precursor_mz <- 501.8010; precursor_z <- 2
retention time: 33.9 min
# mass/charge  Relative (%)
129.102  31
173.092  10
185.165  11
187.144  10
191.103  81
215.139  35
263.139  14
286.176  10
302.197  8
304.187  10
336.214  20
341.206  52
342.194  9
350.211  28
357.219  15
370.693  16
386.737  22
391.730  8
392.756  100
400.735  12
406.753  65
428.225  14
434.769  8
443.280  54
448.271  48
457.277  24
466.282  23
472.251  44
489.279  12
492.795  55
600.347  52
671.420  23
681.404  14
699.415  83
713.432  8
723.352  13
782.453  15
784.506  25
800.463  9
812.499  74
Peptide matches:
1. RVTDKVLTA	99%
Modifications: none
Elemental formula: C43H79N13O14
Share of listed intensity explained: 64%
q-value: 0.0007
Protein's organism: Homo sapiens
Neutral mass: 1001.587 Da
Stretches of unproven order: R1-D4
What each peak is: 191.103 y2; 304.187 y3; 472.251 b4; 600.347 b5; 699.415 b6; 350.211 b6(2+); 812.499 b7; 406.753 b7(2+); 457.277 b8(2+); 173.092 y2-H2O; 286.176 y3-H2O; 681.404 b6-H2O; 341.206 b6-H2O(2+); 448.271 b8-H2O(2+); 671.420 a6; 784.506 a7; 492.795 precursor-H2O(2+); 187.144 int(LT-CO); 215.139 int(LT)

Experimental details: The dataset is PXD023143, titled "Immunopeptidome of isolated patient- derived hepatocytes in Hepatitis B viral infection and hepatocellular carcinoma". The sample analysed here came from Homo sapiens. No protease was used to prepare these peptides. Acquisition: HCD on Orbitrap Fusion Lumos.